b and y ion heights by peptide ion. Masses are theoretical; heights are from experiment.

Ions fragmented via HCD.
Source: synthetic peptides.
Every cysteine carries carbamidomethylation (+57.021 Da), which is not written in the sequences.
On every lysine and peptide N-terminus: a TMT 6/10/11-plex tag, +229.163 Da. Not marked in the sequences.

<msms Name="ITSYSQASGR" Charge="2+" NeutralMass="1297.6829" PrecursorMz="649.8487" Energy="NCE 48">
<mass_to_charge>175.1190 232.1404 319.1725 343.2543 390.2096 444.3019 518.2681 531.3340 605.3002 694.3973 768.3635 781.4293 855.3955 909.4879 956.4432</mass_to_charge>
<RelativeIntensity>100 23 21 65 22 47 10 88 15 43 8 23 11 10 17</RelativeIntensity>
<ion>"y1" "y2" "y3" "b1" "y4" "b2" "y5" "b3" "y6" "b4" "y7" "b5" "y8" "b6" "y9"</ion>
</msms>

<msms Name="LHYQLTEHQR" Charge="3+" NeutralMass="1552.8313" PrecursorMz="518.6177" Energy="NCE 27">
<mass_to_charge>175.1190 240.6602 303.1775 322.1919 335.6670 343.2543 386.2212 392.2090 440.2365 442.7632 456.2383 480.3132 493.2870 537.7700 557.8083 569.2791 643.3765 670.3267 690.3671 771.4351 783.4108 911.4694 1074.5327</mass_to_charge>
<RelativeIntensity>13 7 7 7 7 7 100 7 17 23 7 50 7 23 7 20 20 53 3 7 40 7 3</RelativeIntensity>
<ion>"y1" "b2^2" "y2" "b3^2" "y5^2" "b1" "b4^2" "y6^2" "y3" "b5^2" "y7^2" "b2" "b6^2" "y8^2" "b7^2" "y4" "b3" "y5" "b9^2" "b4" "y6" "y7" "y8"</ion>
</msms>

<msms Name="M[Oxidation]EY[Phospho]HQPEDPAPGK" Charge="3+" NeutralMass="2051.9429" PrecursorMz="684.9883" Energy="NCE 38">
<mass_to_charge>265.6786 301.1972 349.7236 376.2757 377.2056 433.2972 443.6720 506.2482 507.7013 520.2847 530.3500 601.3871 620.7490 678.2625 698.4398 749.2778 813.4668 886.3368 1014.3953 1039.5621</mass_to_charge>
<RelativeIntensity>19 2 2 10 1 10 13 4 20 3 100 11 2 8 46 3 5 7 4 5</RelativeIntensity>
<ion>"y3^2" "y4^2" "y5^2" "y1" "b1" "y2" "b4^2" "b2" "b5^2" "y8^2" "y3" "y4" "b7^2" "b8^2" "y5" "b3" "y6" "b4" "b5" "y8"</ion>
</msms>

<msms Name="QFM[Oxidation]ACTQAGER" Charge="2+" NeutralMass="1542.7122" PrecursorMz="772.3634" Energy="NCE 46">
<mass_to_charge>175.1190 304.1616 358.2288 361.1830 432.2201 505.2972 560.2787 652.3326 661.3264 723.3697 821.3571 892.3942</mass_to_charge>
<RelativeIntensity>95 8 100 10 15 43 17 9 22 6 8 18</RelativeIntensity>
<ion>"y1" "y2" "b1" "y3" "y4" "b2" "y5" "b3" "y6" "b4" "y7" "y8"</ion>
</msms>

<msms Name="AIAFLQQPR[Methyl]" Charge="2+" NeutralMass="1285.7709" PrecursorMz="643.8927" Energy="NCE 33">
<mass_to_charge>189.1346 286.1874 301.2073 414.2914 485.3285 542.3045 632.3969 655.3886 745.4810 802.4570 986.5782 1001.5981 1098.6509</mass_to_charge>
<RelativeIntensity>15 26 100 61 45 12 46 11 26 13 23 21 1</RelativeIntensity>
<ion>"y1" "y2" "b1" "b2" "b3" "y4" "b4" "y5" "b5" "y6" "y8" "b7" "b8"</ion>
</msms>

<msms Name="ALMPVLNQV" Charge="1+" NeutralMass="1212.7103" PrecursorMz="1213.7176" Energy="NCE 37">
<mass_to_charge>246.1448 301.2073 360.1878 414.2914 545.3318 642.3846 669.3930 741.4531 854.5371 968.5800</mass_to_charge>
<RelativeIntensity>2 59 2 100 82 12 3 20 5 4</RelativeIntensity>
<ion>"y2" "b1" "y3" "b2" "b3" "b4" "y6" "b5" "b6" "b7"</ion>
</msms>

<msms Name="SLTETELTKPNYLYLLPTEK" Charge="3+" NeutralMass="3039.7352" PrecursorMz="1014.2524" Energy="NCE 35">
<mass_to_charge>317.2022 376.2757 430.2863 505.3183 531.3340 606.3660 660.3766 703.4188 731.4319 761.4243 816.5028 836.9797 890.4669 918.5114 929.5869 969.0792 975.0534 1003.5509 1056.5851 1092.6503 1104.5986 1113.1271 1169.6692 1205.7343 1306.2354 1461.8564 1579.8933</mass_to_charge>
<RelativeIntensity>12 40 8 9 5 6 11 100 33 8 27 14 15 22 15 4 30 13 34 16 11 21 12 6 3 6 10</RelativeIntensity>
<ion>"b1" "y1" "b2" "y2" "b3" "y3" "b4" "y4" "b9^2" "b5" "y5" "b11^2" "b6" "b12^2" "y6" "y12^2" "b13^2" "b7" "b14^2" "y7" "b8" "b15^2" "b16^2" "y8" "y18^2" "b9" "y11"</ion>
</msms>

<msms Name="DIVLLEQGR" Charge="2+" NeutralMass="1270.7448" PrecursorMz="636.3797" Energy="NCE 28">
<mass_to_charge>175.1190 345.1971 360.1990 458.2812 489.2416 557.3496 602.3256 670.4337 715.4097 783.5178 814.4781 912.5604 927.5622 1040.6189 1097.6404</mass_to_charge>
<RelativeIntensity>74 62 100 40 15 58 18 79 32 49 37 67 31 9 15</RelativeIntensity>
<ion>"y1" "b1" "y3" "b2" "y4" "b3" "y5" "b4" "y6" "b5" "y7" "b6" "y8" "b7" "b8"</ion>
</msms>

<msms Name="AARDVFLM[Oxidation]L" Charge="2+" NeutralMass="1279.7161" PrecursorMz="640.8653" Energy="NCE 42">
<mass_to_charge>132.1019 279.1373 301.2073 322.1899 371.7241 372.2444 392.2214 445.2583 501.8003 528.3455 575.3181 643.3725 742.4409 889.5093 1002.5934</mass_to_charge>
<RelativeIntensity>11 13 10 100 26 13 2 72 63 7 6 14 9 24 9</RelativeIntensity>
<ion>"y1" "y2" "b1" "b4^2" "b5^2" "b2" "y3" "b6^2" "b7^2" "b3" "b8^2" "b4" "b5" "b6" "b7"</ion>
</msms>

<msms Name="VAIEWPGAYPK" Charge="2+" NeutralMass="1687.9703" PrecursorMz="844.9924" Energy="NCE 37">
<mass_to_charge>329.2386 376.2757 400.2757 473.3285 513.3598 636.3918 642.4024 707.4290 764.4504 828.4817 861.5032 925.5345 982.5559 1047.5825 1053.5930 1176.6251 1216.6564 1289.7091 1360.7462</mass_to_charge>
<RelativeIntensity>26 13 45 100 27 14 67 5 6 23 46 1 5 7 8 4 5 2 3</RelativeIntensity>
<ion>"b1" "y1" "b2" "y2" "b3" "y3" "b4" "y4" "y5" "b5" "y6" "b6" "b7" "y7" "b8" "y8" "b9" "y9" "y10"</ion>
</msms>

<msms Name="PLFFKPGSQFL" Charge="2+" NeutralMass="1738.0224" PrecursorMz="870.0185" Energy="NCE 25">
<mass_to_charge>440.3070 546.3545 587.3754 623.3916 648.3351 666.9077 730.9370 734.4438 804.4711 1005.5930 1091.7018 1152.6615 1299.7299</mass_to_charge>
<RelativeIntensity>42 67 44 7 74 18 87 20 100 24 41 18 18</RelativeIntensity>
<ion>"b2" "b5^2" "b3" "b7^2" "y6" "b8^2" "b9^2" "b4" "b10^2" "y7" "b5" "y8" "y9"</ion>
</msms>

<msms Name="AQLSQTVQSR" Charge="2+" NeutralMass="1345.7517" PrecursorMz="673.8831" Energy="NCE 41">
<mass_to_charge>175.1190 262.1510 301.2073 390.2096 403.2118 429.2659 489.2780 542.3500 590.3256 629.3820 718.3842 757.4406 805.4163 858.4882 918.5003 957.5566 1046.5588 1085.6152</mass_to_charge>
<RelativeIntensity>70 19 75 15 2 100 17 58 15 50 12 51 41 52 28 15 33 6</RelativeIntensity>
<ion>"y1" "y2" "b1" "y3" "y7^2" "b2" "y4" "b3" "y5" "b4" "y6" "b5" "y7" "b6" "y8" "b7" "y9" "b8"</ion>
</msms>